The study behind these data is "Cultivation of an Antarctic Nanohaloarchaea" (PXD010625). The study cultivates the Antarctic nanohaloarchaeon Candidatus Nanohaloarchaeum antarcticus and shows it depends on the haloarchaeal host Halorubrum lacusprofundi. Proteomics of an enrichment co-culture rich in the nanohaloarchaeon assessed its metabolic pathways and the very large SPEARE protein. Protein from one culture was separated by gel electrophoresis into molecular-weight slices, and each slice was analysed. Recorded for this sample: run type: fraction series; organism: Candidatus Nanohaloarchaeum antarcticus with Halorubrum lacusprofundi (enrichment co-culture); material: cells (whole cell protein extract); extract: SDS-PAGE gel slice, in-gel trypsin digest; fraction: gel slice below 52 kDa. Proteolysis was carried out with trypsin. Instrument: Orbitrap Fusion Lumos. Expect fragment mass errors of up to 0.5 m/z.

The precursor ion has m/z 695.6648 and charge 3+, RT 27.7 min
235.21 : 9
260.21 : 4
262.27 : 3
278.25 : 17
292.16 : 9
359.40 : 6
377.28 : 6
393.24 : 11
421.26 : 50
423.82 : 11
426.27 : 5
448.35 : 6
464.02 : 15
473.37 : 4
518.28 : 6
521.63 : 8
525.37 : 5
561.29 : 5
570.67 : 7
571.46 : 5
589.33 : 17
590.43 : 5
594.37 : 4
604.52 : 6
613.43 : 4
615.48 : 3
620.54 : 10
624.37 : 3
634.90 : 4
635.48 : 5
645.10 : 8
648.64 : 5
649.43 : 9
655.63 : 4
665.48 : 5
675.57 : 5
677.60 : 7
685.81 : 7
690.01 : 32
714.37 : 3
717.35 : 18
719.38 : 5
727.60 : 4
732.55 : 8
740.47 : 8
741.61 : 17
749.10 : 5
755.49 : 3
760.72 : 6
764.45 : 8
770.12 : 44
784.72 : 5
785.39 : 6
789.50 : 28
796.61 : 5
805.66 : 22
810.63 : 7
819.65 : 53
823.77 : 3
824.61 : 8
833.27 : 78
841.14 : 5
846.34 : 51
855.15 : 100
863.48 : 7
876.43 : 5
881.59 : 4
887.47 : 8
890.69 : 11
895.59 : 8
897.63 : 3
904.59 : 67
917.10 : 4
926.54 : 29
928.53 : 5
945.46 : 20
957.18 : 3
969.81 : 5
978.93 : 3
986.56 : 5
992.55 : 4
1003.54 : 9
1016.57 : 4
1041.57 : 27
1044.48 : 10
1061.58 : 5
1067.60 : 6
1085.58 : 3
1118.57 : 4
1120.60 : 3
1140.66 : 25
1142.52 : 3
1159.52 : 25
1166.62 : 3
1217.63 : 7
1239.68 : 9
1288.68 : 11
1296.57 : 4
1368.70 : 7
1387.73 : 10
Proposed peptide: HN[-17.0265]GEPAQEVVDHGQGVAVMK (prob. 0.70); something unlisted (prob. 0.30)
Measured neutral mass: 2083.973 Da
Fragment matches:
b2: 235.21
y2: 278.25
b3: 292.16
y3: 377.28
a4: 393.24
b4: 421.26
b8++: 423.82
y4: 448.35
y9++: 464.02
b5: 518.28
y10++: 521.63
b6: 589.33
b6 isotope: 590.43
y6: 604.52
y12++: 620.54
precursor-H2O+++: 690.01
b7: 717.35
b14++: 741.61
y14++: 749.10
b15++: 770.12
y8: 789.50
b16++: 819.65
y16++: 833.27
b8: 846.34
b17++: 855.15
b18-H2O++: 895.59
y17++: 897.63
b18++: 904.59
y9: 926.54
b9: 945.46
y10: 1041.57
b10: 1044.48
y11: 1140.66
b11: 1159.52
y12: 1239.68
b12: 1296.57
y13: 1368.70